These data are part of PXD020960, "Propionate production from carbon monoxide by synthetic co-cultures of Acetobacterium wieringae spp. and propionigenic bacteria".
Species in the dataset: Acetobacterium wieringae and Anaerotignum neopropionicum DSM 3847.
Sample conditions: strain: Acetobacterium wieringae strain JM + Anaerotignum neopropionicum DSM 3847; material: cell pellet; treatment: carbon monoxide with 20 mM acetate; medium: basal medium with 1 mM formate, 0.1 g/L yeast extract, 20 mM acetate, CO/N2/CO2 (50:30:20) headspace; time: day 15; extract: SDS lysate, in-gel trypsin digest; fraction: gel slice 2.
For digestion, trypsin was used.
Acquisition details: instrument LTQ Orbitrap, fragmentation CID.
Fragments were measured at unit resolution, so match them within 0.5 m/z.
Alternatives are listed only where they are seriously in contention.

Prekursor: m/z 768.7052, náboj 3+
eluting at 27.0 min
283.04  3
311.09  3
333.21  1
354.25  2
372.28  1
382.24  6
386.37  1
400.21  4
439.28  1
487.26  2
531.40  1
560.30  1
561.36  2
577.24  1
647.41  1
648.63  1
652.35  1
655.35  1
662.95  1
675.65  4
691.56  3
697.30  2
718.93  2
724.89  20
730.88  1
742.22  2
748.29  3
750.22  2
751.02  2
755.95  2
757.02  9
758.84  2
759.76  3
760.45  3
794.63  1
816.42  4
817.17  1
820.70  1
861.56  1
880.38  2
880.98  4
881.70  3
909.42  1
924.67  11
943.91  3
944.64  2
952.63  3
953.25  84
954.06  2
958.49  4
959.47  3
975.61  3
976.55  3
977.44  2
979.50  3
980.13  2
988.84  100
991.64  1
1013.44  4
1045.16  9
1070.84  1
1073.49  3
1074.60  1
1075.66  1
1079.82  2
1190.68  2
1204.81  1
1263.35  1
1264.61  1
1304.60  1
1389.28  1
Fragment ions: {"988.84": "y_19^2", "953.25": "y_18^2", "724.89": "y_21-18^3", "924.67": "y_17^2", "1045.16": "y_20^2", "382.24": "b_5-18", "816.42": "y_15^2", "880.98": "y_16^2", "400.21": "b_5", "691.56": "y_13^2", "979.50": "y_19-18^2", "760.45": "b_9", "943.91": "y_18-18^2", "311.09": "b_4-18", "697.30": "y_20^3", "1079.82": "b_22^2"}
Proposed peptide: GGTIAGSESYGTADKDFSAQLTK (99%)
Share of listed intensity explained: 70%
Bond coverage: 9 of 22
Neutral mass: 2303.094 Da